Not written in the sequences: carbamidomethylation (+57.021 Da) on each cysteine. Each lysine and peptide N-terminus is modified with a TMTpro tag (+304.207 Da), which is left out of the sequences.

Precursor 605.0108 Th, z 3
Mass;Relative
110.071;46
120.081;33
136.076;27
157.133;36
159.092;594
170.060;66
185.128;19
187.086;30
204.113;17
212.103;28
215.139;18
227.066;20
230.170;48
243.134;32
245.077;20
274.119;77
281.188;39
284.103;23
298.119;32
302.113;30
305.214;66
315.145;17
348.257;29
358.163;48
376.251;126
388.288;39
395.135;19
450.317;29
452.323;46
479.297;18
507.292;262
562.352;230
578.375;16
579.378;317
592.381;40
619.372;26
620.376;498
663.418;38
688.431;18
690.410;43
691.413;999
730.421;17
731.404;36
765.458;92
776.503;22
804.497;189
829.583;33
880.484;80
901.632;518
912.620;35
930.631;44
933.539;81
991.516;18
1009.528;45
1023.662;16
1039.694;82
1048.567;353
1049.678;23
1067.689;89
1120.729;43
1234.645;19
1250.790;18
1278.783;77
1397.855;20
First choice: AMLAIEDWQK
Confidence: 99%
Modifications: only the fixed ones; Elemental formula: C70[13C]14H135N15[15N]4O22S; Monoisotopic mass: 1812.0101 Da; Matched intensity: 73%; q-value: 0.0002; Protein match: EH domain binding protein 1 (Ehbp1, F1LVX2); Position in protein: 1154-1163; Precursor neutral mass: 1812.011 Da; Order not shown by the fragments: Q9-K10
Fragment matches:
579.378 → y2
765.458 → y3
880.484 → y4
1009.528 → y5
376.251 → b1
507.292 → b2
620.376 → b3
691.413 → b4
804.497 → b5
933.539 → b6
1048.567 → b7
1234.645 → b8
562.352 → y2-NH3
991.516 → y5-H2O
348.257 → a1
479.297 → a2
592.381 → a3
663.418 → a4
776.503 → a5
157.133 → int. LA-CO
185.128 → int. LA
215.139 → int. IE-CO
227.066 → int. ED-H2O
243.134 → int. IE
245.077 → int. ED
274.119 → int. DW-CO
302.113 → int. DW
315.145 → int. WQ
358.163 → int. IED
159.092 → imm. W
305.214 → cleaved tag

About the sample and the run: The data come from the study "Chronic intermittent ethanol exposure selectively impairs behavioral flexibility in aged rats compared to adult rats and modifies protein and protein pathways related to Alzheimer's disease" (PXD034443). Organism(s): Rattus norvegicus. Sample conditions: material: hippocampus; time: young adult (8 weeks old at start); tmt mix: ethanol gavage and water gavage rats; fraction: 9. Digested with trypsin. Acquisition was done on Q Exactive HF.